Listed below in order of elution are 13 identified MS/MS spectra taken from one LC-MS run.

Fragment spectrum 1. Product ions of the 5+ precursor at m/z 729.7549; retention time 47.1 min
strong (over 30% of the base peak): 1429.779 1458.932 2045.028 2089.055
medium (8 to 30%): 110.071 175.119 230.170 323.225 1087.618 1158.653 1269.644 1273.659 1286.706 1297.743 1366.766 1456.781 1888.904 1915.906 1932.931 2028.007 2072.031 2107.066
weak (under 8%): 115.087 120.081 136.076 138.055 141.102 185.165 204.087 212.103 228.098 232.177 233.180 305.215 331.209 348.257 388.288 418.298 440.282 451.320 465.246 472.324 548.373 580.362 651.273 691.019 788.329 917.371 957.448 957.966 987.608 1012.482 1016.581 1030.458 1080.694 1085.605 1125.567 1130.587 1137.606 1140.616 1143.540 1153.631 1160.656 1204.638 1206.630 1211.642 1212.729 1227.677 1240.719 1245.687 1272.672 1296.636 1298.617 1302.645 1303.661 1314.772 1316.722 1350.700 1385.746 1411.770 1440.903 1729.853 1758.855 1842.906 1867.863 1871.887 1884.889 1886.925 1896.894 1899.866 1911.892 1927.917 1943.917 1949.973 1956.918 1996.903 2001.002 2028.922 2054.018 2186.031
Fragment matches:
  110.07 immonium H
  175.12 y1+
  305.22 cleaved tag
  651.27 y5+
  788.33 y6+
  917.37 y7+
  1016.58 b8+
  1030.46 y8+
  1087.62 b9+
  1143.54 y9+
  1158.65 b10+
  1227.68 b11-H2O+
  1245.69 b11+
  1316.72 b12+
  1385.75 b13-H2O+
  1456.78 b14-H2O+
  1996.90 y19+
  2028.01 b22-NH3+
  2045.03 b22+
Leading candidate: (tmtpro)-RPAASSAAAASASASSPAGGGGEAQELLEHC(cam)GVC(cam)R (90%)
Calculated mass: 3643.7392 Da | Cleavages seen: 13 of 34 | Protein match: Transcription intermediary factor 1-beta (Trim28, O08629)

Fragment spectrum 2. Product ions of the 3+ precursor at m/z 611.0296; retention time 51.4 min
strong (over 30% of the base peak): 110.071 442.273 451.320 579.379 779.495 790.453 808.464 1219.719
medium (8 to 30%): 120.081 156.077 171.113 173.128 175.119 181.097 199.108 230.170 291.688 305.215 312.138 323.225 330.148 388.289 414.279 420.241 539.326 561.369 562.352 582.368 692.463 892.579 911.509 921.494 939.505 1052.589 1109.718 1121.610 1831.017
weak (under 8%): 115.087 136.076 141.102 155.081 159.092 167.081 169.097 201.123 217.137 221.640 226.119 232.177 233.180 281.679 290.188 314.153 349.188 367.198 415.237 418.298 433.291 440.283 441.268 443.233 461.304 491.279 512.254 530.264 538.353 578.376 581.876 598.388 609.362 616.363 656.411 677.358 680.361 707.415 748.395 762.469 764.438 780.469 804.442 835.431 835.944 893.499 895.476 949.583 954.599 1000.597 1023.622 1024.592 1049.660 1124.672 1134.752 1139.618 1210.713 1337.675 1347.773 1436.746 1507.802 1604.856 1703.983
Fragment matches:
  110.07 immonium H
  141.10 internal PA-CO
  169.10 internal PA
  171.11 internal PT-CO
  173.13 internal LS-CO
  181.10 internal PT-H2O
  199.11 internal PT
  201.12 internal LS
  221.64 b1++
  281.68 y2-NH3++
  305.22 cleaved tag
  312.14 internal PTM-H2O
  330.15 internal PTM
  367.20 internal PAPT
  414.28 a1+
  442.27 b1+
  443.23 internal PTML
  451.32 y1+
  530.26 internal PTMLS
  539.33 b2+
  561.37 y2-H2O+
  562.35 y2-NH3+
  579.38 y2+
  582.37 a3+
  692.46 y3+
  707.42 b4+
  762.47 y4-NH3+
  779.50 y4+
  780.47 a5+
  790.45 b5-H2O+
  808.46 b5+
  892.58 y5+
  911.51 a6+
  921.49 b6-H2O+
  939.51 b6+
  1023.62 y6+
  1024.59 a7+
  1052.59 b7+
  1121.61 b8-H2O+
  1124.67 y7+
  1139.62 b8+
Leading candidate: (tmtpro)-HPAPTMLSIQK(tmtpro) (99%)
Calculated mass: 1830.0683 Da | Cleavages seen: 9 of 10 | Protein match: Transcription elongation regulator 1 (Tcerg1, A0ABK0LU61)

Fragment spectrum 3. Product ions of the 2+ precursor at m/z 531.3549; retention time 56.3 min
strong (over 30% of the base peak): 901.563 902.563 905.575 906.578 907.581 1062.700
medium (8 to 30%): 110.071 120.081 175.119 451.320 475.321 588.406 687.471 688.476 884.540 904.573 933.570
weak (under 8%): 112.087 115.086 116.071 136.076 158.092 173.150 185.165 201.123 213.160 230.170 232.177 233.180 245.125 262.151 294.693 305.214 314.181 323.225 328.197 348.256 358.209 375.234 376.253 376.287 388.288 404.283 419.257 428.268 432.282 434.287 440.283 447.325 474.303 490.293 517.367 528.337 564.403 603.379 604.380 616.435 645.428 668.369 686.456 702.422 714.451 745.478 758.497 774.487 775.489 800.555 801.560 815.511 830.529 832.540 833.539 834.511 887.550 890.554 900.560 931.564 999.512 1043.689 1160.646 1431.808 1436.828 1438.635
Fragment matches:
  112.09 immonium R-NH3
  158.09 y1-NH3+
  175.12 y1+
  245.13 y2-NH3+
  262.15 y2+
  305.21 cleaved tag
  348.26 a1+
  358.21 y3-NH3+
  375.23 y3+
  376.25 b1+
  447.33 a2+
  474.30 y4+
  475.32 b2+
  588.41 b3+
  686.46 y6+
  687.47 b4+
  800.56 b5+
Leading candidate: (tmtpro)-AVIVLSR (90%)
Calculated mass: 1060.6929 Da | Cleavages seen: 6 of 6 | Protein match: Glycerophosphocholine phosphodiesterase GPCPD1 (Gpcpd1, Q80VJ4)

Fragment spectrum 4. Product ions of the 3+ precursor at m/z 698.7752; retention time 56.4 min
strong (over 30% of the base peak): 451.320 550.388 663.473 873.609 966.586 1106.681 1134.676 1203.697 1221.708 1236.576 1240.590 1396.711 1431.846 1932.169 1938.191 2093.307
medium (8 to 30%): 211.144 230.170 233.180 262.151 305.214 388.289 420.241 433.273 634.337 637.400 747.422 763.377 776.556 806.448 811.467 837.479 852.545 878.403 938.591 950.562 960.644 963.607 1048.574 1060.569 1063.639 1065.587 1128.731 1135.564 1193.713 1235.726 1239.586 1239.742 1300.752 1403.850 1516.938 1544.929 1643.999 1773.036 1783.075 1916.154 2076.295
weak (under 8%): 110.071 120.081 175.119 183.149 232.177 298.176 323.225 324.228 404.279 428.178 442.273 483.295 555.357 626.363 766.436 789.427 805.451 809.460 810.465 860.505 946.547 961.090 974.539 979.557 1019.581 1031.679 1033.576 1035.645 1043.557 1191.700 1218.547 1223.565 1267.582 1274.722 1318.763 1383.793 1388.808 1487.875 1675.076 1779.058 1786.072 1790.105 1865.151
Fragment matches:
  183.15 internal PL-CO
  211.14 internal PL
  298.18 internal SPL
  305.21 cleaved tag
  324.23 internal PLI
  420.24 b1+
  451.32 y1+
  550.39 y2+
  663.47 y3+
  776.56 y4+
  852.55 b2+
  873.61 y5+
  938.59 a3+
  960.64 y6+
  966.59 b3+
  1031.68 y7+
  1035.65 a4+
  1063.64 b4+
  1106.68 a5+
  1128.73 y8+
  1134.68 b5+
  1193.71 a6+
  1203.70 b6-H2O+
  1221.71 b6+
  1300.75 b7-H2O+
  1318.76 b7+
  1403.85 a8+
  1431.85 b8+
  1516.94 a9+
  1544.93 b9+
  1644.00 b10+
  1675.08 y10+
Leading candidate: (tmtpro)-DK(tmtpro)NPASPLIVK(tmtpro) (99%)
Calculated mass: 2093.3030 Da | Cleavages seen: 10 of 10 | Protein match: GPRIN family member 3 (Gprin3, A0ABK0LZG4)

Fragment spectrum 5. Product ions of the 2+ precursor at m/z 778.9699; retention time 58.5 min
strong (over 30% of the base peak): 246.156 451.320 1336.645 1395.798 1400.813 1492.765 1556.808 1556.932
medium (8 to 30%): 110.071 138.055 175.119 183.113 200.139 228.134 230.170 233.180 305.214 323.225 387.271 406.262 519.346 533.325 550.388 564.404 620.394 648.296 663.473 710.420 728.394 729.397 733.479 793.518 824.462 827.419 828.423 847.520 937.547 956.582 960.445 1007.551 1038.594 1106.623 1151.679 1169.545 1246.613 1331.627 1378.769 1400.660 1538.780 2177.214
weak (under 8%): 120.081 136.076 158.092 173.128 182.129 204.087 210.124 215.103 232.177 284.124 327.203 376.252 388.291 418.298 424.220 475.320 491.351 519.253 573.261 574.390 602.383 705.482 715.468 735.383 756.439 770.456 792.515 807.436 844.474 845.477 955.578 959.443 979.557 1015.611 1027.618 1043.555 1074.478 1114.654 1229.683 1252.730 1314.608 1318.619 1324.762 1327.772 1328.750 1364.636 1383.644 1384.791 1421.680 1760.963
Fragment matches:
  305.21 cleaved tag
  406.26 b1+
  451.32 y1+
  491.35 a2+
  519.35 b2+
  550.39 y2+
  602.38 b3-H2O+
  620.39 b3+
  705.48 a4+
  710.42 y3+
  715.47 b4-H2O+
  733.48 b4+
  770.46 precursor-NH3++
  807.44 y4-NH3+
  824.46 y4+
  847.52 b5+
  937.55 y5+
  979.56 a6+
  1007.55 b6+
  1038.59 y6+
  1106.62 b7+
  1151.68 y7+
  1556.93 precursor+
Leading candidate: (tmtpro)-TITINC(cam)VK(tmtpro) (99%)
Calculated mass: 1555.9253 Da | Cleavages seen: 7 of 7 | Protein match: RCR-type E3 ubiquitin transferase (Mycbp2, A0A8I6A2N3)

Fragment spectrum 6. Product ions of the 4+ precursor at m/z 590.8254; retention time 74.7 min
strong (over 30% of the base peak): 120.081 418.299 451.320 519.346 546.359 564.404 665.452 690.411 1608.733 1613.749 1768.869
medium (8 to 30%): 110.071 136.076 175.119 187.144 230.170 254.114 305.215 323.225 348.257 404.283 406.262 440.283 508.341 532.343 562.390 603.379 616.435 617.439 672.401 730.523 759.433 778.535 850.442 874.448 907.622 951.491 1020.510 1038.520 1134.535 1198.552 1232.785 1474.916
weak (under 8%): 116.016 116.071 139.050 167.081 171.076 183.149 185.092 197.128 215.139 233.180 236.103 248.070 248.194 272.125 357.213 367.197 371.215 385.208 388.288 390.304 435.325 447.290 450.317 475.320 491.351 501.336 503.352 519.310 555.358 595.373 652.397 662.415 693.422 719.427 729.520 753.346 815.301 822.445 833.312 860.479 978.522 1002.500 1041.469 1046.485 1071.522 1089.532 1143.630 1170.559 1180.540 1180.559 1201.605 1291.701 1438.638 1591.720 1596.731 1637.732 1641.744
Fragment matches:
  254.11 internal PSS-H2O
  272.13 internal PSS
  305.22 cleaved tag
  385.21 internal PSSI
  390.30 a1+
  418.30 b1+
  451.32 y1+
  546.36 b2+
  564.40 y2+
  603.38 b3+
  662.42 a4+
  665.45 y3+
  672.40 b4-H2O+
  690.41 b4+
  778.54 y4+
  822.45 a5+
  850.44 b5+
  951.49 b6+
  1020.51 b7-H2O+
  1038.52 b7+
  1170.56 a8+
  1180.54 b8-H2O+
  1198.55 b8+
Leading candidate: (tmtpro)-LQGSC(cam)TSC(cam)PSSIITLK(tmtpro) (99%)
Calculated mass: 2359.2736 Da | Cleavages seen: 12 of 15
Likely also present: (tmtpro)-VVLIVGETGSGK(tmtpro) (3+), giving b2+ 503.35, y2+ 508.34, y3+ 595.37, b3+ 616.44, y4+ 652.40, b4+ 729.52

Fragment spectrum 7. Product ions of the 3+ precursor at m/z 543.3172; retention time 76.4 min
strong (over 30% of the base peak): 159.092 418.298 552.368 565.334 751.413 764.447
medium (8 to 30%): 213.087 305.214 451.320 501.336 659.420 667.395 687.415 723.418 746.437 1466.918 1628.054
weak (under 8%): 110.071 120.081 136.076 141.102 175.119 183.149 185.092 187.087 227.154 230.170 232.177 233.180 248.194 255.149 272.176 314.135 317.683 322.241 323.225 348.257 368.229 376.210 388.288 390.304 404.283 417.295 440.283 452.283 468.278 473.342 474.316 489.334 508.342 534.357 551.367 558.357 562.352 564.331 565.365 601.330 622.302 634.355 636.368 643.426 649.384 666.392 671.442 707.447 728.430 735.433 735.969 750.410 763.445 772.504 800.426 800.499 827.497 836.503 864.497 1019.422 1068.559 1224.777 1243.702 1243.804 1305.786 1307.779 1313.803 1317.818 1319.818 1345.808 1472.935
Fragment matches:
  159.09 immonium W
  185.09 internal PD-CO
  213.09 internal PD
  305.21 cleaved tag
  314.14 internal PDT
  390.30 a1+
  418.30 b1+
  451.32 y1+
  501.34 b2-CH4SO+
  534.36 y2-H2O+
  552.37 y2+
  565.33 b2+
  649.38 y3-H2O+
  667.40 y3+
  687.42 b3-CH4SO+
  723.42 a3+
  746.44 y4-H2O+
  751.41 b3+
  764.45 y4+
  800.50 b4-CH4SO+
  836.50 a4+
  864.50 b4+
Leading candidate: (tmtpro)-LM(ox)WIPDTK(tmtpro) (99%)
Calculated mass: 1626.9300 Da | Cleavages seen: 7 of 7 | Protein match: DDB1- and CUL4-associated factor 7 (Dcaf7, A6HJZ8)

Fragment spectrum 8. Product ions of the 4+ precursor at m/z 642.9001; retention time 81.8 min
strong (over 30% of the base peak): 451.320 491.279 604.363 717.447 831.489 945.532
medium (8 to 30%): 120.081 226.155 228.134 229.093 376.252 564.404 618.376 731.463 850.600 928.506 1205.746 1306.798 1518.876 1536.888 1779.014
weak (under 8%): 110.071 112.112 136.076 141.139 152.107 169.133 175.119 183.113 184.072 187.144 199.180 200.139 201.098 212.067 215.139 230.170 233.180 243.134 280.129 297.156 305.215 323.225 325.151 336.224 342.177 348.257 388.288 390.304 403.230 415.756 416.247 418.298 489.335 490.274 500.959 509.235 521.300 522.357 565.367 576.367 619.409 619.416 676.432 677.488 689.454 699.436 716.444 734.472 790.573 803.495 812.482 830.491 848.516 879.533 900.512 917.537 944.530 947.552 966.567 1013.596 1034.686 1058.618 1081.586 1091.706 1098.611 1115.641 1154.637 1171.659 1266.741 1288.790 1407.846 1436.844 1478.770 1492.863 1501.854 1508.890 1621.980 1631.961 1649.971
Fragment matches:
  305.22 cleaved tag
  390.30 a1+
  418.30 b1+
  451.32 y1+
  564.40 y2+
  677.49 y3+
  790.57 y4+
  850.60 b2+
  1034.69 b4+
  1091.71 b5+
  1205.75 b6+
  1288.79 b7-H2O+
  1306.80 b7+
  1508.89 a9+
  1518.88 b9-H2O+
  1536.89 b9+
  1621.98 a10+
  1631.96 b10-H2O+
  1649.97 b10+
  1779.01 b11+
Leading candidate: (tmtpro)-IK(tmtpro)PSGNTETLELLLK(tmtpro) (99%)
Calculated mass: 2567.5720 Da | Cleavages seen: 12 of 14 | Protein match: Mitochondrial poly(A) polymerase (Mtpap, D3ZPN5)
Likely also present: (tmtpro)-AIELFSVGQGPAK(tmtpro) (3+), giving b2+ 489.34, y2+ 522.36, b3+ 618.38, y3+ 619.41, y4+ 676.43, b4+ 731.46

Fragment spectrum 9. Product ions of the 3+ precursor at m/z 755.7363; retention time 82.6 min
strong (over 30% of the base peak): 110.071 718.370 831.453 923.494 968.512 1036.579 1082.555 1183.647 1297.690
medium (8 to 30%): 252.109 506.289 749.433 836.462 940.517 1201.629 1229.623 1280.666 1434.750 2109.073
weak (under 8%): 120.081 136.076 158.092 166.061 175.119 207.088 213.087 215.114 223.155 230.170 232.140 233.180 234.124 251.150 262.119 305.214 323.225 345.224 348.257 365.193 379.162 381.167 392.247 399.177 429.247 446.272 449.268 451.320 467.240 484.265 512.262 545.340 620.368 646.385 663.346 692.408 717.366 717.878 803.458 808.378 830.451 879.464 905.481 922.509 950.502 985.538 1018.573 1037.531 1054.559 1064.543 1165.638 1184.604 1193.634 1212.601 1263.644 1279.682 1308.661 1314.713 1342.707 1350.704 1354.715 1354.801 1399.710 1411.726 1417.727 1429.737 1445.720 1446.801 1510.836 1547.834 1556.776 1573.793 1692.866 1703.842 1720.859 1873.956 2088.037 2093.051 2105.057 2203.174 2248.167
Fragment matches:
  110.07 immonium H
  120.08 immonium F
  158.09 y1-NH3+
  175.12 y1+
  213.09 internal PD
  215.11 y2-NH3+
  223.16 internal LH-CO
  232.14 y2+
  234.12 internal NF-CO
  251.15 internal LH
  252.11 internal HN
  262.12 internal NF
  305.21 cleaved tag
  345.22 y3+
  365.19 internal LHN
  379.16 internal SSGF
  392.25 b1+
  399.18 internal HNF
  429.25 y4-NH3+
  446.27 y4+
  449.27 b2+
  506.29 b3+
  512.26 internal LHNF
  545.34 y5+
  663.35 b10-NH3++
  692.41 y6+
  717.88 y13++
  718.37 b5+
  749.43 y7+
  803.46 a6+
  831.45 b6+
  836.46 y8+
  905.48 y9-H2O+
  923.49 y9+
  940.52 a7+
  950.50 b7-H2O+
  968.51 b7+
  1018.57 y10-H2O+
  1036.58 y10+
  1037.53 b18-NH3++
  1054.56 a8+
  1064.54 b8-H2O+
  1082.56 b8+
  1165.64 y11-H2O+
  1183.65 y11+
  1201.63 a9+
  1212.60 b9-NH3+
  1229.62 b9+
  1279.68 y12-H2O+
  1280.67 y12-NH3+
  1297.69 y12+
  1314.71 a10+
  1342.71 b10+
  1411.73 b11-H2O+
  1417.73 y13-NH3+
  1429.74 b11+
  1434.75 y13+
  1547.83 y14+
  1556.78 b13-NH3+
  1573.79 b13+
  1692.87 a14+
  1703.84 b14-NH3+
  1720.86 b14+
  1873.96 y18+
Leading candidate: (tmtpro)-SGGPDLHNFISSGFVTLGR (99%)
Calculated mass: 2264.1874 Da | Cleavages seen: 17 of 18 | Protein match: Shisa family member 6 (Shisa6, A0A8I6AEE6)

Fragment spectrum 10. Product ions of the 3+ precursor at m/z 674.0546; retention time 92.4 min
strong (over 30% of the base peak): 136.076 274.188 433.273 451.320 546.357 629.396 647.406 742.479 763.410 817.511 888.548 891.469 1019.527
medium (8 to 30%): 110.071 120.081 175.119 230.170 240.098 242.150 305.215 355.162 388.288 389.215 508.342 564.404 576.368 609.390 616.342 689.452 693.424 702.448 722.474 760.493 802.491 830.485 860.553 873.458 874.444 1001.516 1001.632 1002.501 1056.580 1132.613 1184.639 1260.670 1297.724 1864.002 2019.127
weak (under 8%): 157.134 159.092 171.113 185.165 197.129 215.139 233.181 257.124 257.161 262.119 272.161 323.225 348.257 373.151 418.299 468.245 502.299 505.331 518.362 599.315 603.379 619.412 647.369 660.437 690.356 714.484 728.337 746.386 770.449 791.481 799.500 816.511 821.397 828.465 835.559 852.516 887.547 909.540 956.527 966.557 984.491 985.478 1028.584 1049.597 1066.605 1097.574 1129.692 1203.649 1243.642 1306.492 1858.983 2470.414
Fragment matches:
  120.08 immonium F
  171.11 internal LG
  175.12 y1+
  197.13 internal LT-H2O
  215.14 internal LT
  242.15 internal LQ
  257.12 internal QQ
  257.16 y2-NH3+
  262.12 internal FN
  272.16 internal TLG
  274.19 y2+
  305.22 cleaved tag
  389.22 y3+
  433.27 b1+
  502.30 y4+
  518.36 a2+
  546.36 b2+
  599.32 y5-NH3+
  616.34 y5+
  619.41 a3+
  629.40 b3-H2O+
  647.41 b3+
  742.48 b4-H2O+
  746.39 y6-NH3+
  760.49 b4+
  763.41 y6+
  799.50 b5-H2O+
  817.51 b5+
  860.55 a6+
  873.46 y7-H2O+
  874.44 y7-NH3+
  888.55 b6+
  891.47 y7+
  1001.52 y8-H2O+
  1001.63 b7+
  1002.50 y8-NH3+
  1019.53 y8+
  1129.69 b8+
  1132.61 y9+
  1203.65 y10+
  1243.64 y11-NH3+
  1260.67 y11+
Leading candidate: (tmtpro)-QLTLGALQQFNLDVR (99%)
Calculated mass: 2019.1438 Da | Cleavages seen: 14 of 14 | Protein match: Exocyst complex component (Exoc6b, A0ABK0M2U2)

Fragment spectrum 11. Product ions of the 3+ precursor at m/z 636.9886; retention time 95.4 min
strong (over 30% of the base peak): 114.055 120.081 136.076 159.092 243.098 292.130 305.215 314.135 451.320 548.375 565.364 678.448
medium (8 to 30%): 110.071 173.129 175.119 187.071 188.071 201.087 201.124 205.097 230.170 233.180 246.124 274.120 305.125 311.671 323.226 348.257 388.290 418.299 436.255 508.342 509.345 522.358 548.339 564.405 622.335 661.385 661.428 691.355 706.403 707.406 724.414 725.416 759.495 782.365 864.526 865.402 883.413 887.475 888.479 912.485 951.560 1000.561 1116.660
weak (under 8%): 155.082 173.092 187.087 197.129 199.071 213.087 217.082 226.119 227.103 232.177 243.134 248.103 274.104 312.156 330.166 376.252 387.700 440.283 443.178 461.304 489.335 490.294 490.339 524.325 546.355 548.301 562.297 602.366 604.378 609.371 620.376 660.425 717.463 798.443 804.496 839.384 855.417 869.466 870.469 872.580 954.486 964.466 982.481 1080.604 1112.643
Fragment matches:
  114.06 b1+
  159.09 immonium W
  243.10 b2+
  274.10 internal GES
  305.22 cleaved tag
  312.16 internal ESL-H2O
  314.14 b3+
  330.17 internal ESL
  443.18 b4+
  451.32 y1+
  548.34 y2-NH3+
  565.36 y2+
  661.43 y3-NH3+
  678.45 y3+
  864.53 y4+
  951.56 y5+
  1080.60 y6+
Leading candidate: (ac)-AEAEGESLESWLNK(tmtpro) (99%)
Calculated mass: 1907.9437 Da | Cleavages seen: 10 of 13

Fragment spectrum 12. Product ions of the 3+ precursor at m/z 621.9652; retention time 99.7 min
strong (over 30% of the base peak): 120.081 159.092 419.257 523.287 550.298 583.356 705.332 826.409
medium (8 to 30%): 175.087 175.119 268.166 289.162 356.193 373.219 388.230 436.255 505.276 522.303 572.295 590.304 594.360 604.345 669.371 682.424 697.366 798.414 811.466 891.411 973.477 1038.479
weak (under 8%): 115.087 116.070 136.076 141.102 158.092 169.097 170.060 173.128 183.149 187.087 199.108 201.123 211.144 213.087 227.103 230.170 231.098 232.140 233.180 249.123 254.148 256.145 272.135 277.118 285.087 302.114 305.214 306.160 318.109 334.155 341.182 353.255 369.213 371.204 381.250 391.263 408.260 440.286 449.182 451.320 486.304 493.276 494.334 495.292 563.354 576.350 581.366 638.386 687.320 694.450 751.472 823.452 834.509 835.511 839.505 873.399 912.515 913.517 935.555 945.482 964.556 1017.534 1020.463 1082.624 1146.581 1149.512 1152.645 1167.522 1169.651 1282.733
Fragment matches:
  120.08 immonium F
  158.09 y1-NH3+
  159.09 immonium W
  175.12 y1+
  232.14 y2+
  249.12 internal FE-CO
  272.14 y3-NH3+
  277.12 internal FE
  289.16 y3+
  302.11 internal WD
  305.21 cleaved tag
  306.16 internal FW-CO
  318.11 internal DW(ox)
  334.16 internal FW
  371.20 y4-NH3+
  388.23 y4+
  391.26 a1+
  419.26 b1+
  449.18 internal FWD
  522.30 a2+
  550.30 b2+
  590.30 y5+
  669.37 a3+
  687.32 y6-H2O+
  697.37 b3+
  705.33 y6+
  798.41 a4+
  826.41 b4+
  873.40 y7-H2O+
  891.41 y7+
  945.48 a5+
  973.48 b5+
  1020.46 y8-H2O+
  1038.48 y8+
  1149.51 y9-H2O+
  1167.52 y9+
Leading candidate: (tmtpro)-NMFEFWDW(ox)VGGR (95%)
Calculated mass: 1862.8735 Da | Cleavages seen: 11 of 11 | Protein match: Glucose-6-phosphate isomerase (Gpi, Q6P6V0)

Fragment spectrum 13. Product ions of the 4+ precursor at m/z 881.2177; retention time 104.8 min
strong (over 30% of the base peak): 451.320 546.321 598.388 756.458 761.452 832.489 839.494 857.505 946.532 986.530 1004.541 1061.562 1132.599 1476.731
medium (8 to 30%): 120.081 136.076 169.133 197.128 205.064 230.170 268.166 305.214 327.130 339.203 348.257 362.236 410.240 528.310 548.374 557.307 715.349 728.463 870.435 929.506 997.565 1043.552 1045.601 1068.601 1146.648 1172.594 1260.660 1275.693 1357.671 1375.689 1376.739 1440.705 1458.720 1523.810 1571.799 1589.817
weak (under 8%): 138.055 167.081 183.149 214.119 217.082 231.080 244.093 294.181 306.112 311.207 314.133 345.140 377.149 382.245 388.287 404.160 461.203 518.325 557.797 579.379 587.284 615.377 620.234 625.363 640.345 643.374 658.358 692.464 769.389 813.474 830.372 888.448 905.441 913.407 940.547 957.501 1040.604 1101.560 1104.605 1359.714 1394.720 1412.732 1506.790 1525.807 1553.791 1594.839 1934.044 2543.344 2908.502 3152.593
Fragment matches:
  120.08 immonium F
  136.08 immonium Y
  169.13 internal PV-CO
  197.13 internal PV
  205.06 internal M(ox)G
  214.12 internal VN
  217.08 internal DT
  244.09 internal QD
  268.17 internal PVA
  305.21 cleaved tag
  306.11 internal TM(ox)G
  327.13 internal QDT-H2O
  339.20 internal PVAA
  345.14 internal QDT
  362.24 b1+
  377.15 internal TM(ox)GA
  404.16 internal M(ox)GAQ
  410.24 internal PVAAA
  451.32 y1+
  518.33 a3+
  528.31 b3-H2O+
  546.32 b3+
  557.31 internal PVAAAF
  587.28 internal PLTM(ox)GA
  598.39 y2+
  615.38 a4+
  625.36 b4-H2O+
  643.37 b4+
  728.46 a5+
  756.46 b5+
  761.45 y3+
  832.49 y4+
  839.49 b6-H2O+
  857.51 b6+
  929.51 y5-NH3+
  940.55 b7-CH4SO+
  946.53 y5+
  986.53 b7-H2O+
  997.57 b8-CH4SO+
  1004.54 b7+
  1043.55 b8-H2O+
  1045.60 y6+
  1061.56 b8+
  1068.60 b9-CH4SO+
  1104.61 a9+
  1132.60 b9+
  1146.65 y7+
  1260.66 b10+
  1275.69 y8+
  1357.67 b11-H2O+
  1359.71 y9-NH3+
  1375.69 b11+
  1376.74 y9+
  1412.73 b12-CH4SO+
  1458.72 b12-H2O+
  1476.73 b12+
  1506.79 y10-NH3+
  1523.81 y10+
  1571.80 b13-H2O+
  1589.82 b13+
  1594.84 y11+
Leading candidate: (tmtpro)-GPSPLTM(ox)GAQDTLPVAAAFTETVNAYFK(tmtpro) (99%)
Calculated mass: 3520.8409 Da | Cleavages seen: 23 of 27

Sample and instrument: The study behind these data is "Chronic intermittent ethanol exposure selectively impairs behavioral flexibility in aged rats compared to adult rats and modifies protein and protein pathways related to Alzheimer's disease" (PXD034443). Organism: Rattus norvegicus. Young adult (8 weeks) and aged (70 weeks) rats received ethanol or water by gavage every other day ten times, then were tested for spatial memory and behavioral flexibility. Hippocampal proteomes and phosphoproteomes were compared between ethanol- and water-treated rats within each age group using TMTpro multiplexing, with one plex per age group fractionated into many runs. Recorded for this sample: material: hippocampus; time: young adult (8 weeks old at start); tmt mix: ethanol gavage and water gavage rats; fraction: 14. Protein cleavage by trypsin. The instrument in this experiment was Q Exactive HF.